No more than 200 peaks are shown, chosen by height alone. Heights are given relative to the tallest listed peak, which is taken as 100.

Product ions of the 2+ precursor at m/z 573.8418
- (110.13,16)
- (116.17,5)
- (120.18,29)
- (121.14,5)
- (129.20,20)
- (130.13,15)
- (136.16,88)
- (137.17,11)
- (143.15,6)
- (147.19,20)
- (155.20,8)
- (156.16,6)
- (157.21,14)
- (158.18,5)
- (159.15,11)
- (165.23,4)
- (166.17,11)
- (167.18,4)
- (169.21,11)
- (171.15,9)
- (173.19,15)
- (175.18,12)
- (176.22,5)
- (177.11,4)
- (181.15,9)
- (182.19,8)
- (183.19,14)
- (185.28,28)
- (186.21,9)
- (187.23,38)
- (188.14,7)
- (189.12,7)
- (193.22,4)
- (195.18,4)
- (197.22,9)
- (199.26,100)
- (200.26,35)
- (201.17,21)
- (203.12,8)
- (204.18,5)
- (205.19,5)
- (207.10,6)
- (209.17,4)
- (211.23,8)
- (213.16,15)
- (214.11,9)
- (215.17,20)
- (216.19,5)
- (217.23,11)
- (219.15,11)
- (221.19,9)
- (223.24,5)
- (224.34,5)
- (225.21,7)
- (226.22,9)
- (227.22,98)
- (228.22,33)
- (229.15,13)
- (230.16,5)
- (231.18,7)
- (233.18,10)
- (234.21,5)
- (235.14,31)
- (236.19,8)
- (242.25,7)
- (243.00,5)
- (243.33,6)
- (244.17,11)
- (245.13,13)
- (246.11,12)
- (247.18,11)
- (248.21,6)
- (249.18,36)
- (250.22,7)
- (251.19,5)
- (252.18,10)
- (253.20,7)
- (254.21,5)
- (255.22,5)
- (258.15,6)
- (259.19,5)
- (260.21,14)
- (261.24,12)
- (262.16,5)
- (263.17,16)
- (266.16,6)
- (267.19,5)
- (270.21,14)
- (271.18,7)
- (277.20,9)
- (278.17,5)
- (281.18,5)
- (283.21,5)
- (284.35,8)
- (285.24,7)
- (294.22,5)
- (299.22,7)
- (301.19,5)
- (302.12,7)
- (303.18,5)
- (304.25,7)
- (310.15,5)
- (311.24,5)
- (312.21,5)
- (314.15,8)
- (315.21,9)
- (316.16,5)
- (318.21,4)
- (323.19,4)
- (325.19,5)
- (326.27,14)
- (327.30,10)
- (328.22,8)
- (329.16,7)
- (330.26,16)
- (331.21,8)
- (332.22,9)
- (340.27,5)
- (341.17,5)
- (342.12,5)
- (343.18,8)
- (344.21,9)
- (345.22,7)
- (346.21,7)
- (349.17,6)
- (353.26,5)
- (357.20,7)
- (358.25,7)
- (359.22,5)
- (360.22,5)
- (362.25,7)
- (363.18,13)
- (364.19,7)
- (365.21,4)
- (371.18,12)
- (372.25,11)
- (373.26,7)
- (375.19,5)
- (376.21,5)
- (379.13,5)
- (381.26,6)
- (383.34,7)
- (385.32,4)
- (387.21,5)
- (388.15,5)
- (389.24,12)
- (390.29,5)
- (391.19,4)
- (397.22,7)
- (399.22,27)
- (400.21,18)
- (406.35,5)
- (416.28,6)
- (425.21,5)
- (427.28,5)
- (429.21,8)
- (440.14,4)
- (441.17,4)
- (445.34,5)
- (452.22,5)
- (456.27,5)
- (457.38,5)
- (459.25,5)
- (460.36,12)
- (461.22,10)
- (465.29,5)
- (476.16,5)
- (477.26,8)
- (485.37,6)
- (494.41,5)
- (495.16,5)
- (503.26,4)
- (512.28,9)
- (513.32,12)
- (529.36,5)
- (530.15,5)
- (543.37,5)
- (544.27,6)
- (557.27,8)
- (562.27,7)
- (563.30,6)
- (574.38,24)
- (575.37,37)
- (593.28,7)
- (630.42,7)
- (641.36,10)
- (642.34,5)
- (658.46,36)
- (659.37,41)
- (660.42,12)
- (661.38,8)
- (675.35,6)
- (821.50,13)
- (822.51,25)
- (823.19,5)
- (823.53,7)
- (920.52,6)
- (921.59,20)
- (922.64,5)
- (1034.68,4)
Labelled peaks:
147.19	y1
260.21	y2
389.24	y3
460.36	y4
658.46	y6
821.50	y7
920.52	y8
227.22	b2
326.27	b3
129.20	y1-H2O
199.26	a2
136.16	imm(Y)
Plausible peptides: {"ILVYPTAELK": "99%"}
Modifications: none; Molecular formula: C55H91N11O15; Calculated mass: 1145.6696 Da; Error: -0.5 ppm; Matched intensity: 20%; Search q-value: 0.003; Precursor neutral mass: 1145.669 Da; Order not fixed by the main ion series: P5-T6

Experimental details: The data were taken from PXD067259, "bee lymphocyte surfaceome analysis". Sample organism: Apis mellifera. Sample details: material: hemocytes; extract: cell-surface tryptic shaving peptides. The proteins were cleaved with trypsin. Fragmentation was carried out by HCD, with Orbitrap Exploris 240 as the instrument. Fragment masses are of low resolution, good to about 0.5 m/z.